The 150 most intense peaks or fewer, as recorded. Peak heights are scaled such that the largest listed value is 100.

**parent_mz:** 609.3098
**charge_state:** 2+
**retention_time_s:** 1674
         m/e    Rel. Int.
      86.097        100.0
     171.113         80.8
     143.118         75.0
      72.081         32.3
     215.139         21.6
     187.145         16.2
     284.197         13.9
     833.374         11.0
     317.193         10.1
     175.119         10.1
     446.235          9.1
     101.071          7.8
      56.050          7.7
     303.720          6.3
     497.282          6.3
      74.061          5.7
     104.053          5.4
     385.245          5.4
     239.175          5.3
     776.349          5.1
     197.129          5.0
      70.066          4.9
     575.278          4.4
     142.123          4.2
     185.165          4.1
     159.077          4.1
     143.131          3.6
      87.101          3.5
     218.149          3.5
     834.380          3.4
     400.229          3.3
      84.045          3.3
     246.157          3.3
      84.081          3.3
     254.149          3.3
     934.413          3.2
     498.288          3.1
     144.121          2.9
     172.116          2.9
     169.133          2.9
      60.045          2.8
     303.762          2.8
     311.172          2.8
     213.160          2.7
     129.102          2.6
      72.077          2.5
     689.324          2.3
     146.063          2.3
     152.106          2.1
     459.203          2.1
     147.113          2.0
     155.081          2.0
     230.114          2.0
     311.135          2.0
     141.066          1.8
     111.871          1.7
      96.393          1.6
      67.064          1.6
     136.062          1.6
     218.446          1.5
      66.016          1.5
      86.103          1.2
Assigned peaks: 175.119 (y1 +R) | 246.157 (y2 +A) | 317.193 (y3 +A) | 446.235 (y4 +E) | 575.278 (y5 +E) | 689.324 (y6 +N) | 776.349 (y7 +S) | 833.374 (y8 +G) | 171.113 (b2 +AV) | 284.197 (b3 +L) | 385.245 (b4 +T) | 459.203 (y9-NH3++) | 143.118 (a2) | 141.066 (TG-H2O internal) | 159.077 (TG internal) | 185.165 (VL-CO internal) | 187.145 (LT-CO internal) | 197.129 (LT-H2O internal) | 213.160 (VL internal) | 215.139 (LT internal) | 60.045 (imm(S)) | 72.081 (imm(V)) | 74.061 (imm(T)) | 84.045 (imm(E-H2O)) | 86.097 (imm(L/I)) | 87.101 (imm(L/I) iso1) | 144.121 (a2 iso1) | 172.116 (b2 iso1) | 834.380 (y8 iso1)
Peptide matches:
1. AVLTGSNEEAAR [0.99]
Elemental formula: C49H84N16O20
Intensity explained: 80%
Cleavages seen: 10 of 11
Observed mass: 1216.605 Da
Residues whose order the peaks leave open: A1-V2

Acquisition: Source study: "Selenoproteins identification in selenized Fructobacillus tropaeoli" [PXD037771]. Source species: Fructobacillus tropaeoli. Conditions of this sample: strain: CRL 2034; material: cell-free extract; medium: MRSf; time: 24 h growth; extract: size-exclusion chromatography selenium peak fraction, trypsin digest. Protease: trypsin. MS2 spectra: HCD, acquired on Q Exactive HF.